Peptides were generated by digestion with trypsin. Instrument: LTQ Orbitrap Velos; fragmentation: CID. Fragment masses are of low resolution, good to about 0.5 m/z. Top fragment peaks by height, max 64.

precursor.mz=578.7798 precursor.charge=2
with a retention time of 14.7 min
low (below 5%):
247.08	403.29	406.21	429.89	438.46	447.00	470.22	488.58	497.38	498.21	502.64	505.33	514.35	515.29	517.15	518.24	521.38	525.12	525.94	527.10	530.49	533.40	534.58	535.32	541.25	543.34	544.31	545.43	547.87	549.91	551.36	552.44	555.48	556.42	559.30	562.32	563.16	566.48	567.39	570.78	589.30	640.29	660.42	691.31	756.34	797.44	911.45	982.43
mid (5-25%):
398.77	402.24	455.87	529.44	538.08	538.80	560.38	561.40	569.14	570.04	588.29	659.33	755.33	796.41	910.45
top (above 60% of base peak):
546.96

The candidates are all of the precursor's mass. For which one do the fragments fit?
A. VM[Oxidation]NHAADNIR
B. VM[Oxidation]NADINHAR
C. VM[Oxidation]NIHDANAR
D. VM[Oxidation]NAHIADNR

VM[Oxidation]NHAADNIR, choice A.

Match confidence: near certain
Fragment annotation: 398.77 [y7^2], 402.24 [y3], 403.29 [y3 M+1], 455.87 [y8^2], 470.22 [a4], 498.21 [b4], 517.15 [y4], 518.24 [y4 M+1], 529.44 [y9^2], 541.25 [a5], 569.14 [b5], 570.04 [parent-H2O^2], 588.29 [y5], 589.30 [y5 M+1], 640.29 [b6], 659.33 [y6], 660.42 [y6 M+1], 755.33 [b7], 756.34 [b7 M+1], 796.41 [y7], 797.44 [y7 M+1], 910.45 [y8], 911.45 [y8 M+1], 982.43 [b9]